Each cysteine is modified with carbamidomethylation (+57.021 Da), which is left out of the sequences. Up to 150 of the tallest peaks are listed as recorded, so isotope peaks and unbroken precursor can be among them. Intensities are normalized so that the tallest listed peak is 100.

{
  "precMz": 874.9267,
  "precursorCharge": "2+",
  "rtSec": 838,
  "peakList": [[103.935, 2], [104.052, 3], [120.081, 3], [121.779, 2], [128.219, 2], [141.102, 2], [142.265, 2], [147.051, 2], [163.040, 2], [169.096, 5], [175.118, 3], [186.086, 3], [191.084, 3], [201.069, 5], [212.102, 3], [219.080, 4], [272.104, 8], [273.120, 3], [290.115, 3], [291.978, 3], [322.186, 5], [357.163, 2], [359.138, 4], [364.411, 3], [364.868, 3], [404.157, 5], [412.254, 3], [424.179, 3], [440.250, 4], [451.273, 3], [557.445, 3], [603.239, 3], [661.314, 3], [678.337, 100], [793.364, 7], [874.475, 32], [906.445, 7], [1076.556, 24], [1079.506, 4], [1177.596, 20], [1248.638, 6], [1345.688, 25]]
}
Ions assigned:
104.052 imm(M)
120.081 imm(F)
141.102 internal-PA-CO
169.096 internal-PA
175.118 y1+
186.086 internal-AN
191.084 a2+
201.069 b2-H2O+
212.102 internal-NP
219.080 b2+
272.104 b3-H2O+
273.120 internal-SAN
290.115 b3+
322.186 y2+
404.157 b4+
440.250 internal-PATGL
661.314 y5-NH3+
678.337 y5+
793.364 y6+
906.445 y7+
1076.556 y9+
1177.596 y10+
1248.638 y11+
1345.688 y12+
ID: MSANPATGLLDPCVFR
Certainty: confident, 99%
Next best: none
Modifications: only the fixed ones | Mass error: +0.2 ppm | Explained intensity: 77% | Backbone bonds with an ion: 11 of 15 | Measured neutral mass: 1747.839 Da | Residues whose order the peaks leave open: M1-S2, G8-L9, P12-V14

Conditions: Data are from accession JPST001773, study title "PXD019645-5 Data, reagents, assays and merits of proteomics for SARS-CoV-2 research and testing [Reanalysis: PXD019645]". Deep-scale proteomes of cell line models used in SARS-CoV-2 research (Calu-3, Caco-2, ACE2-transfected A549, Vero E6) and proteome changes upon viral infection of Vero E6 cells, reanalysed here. Protease: trypsin. The measurements were made on Orbitrap Fusion Lumos.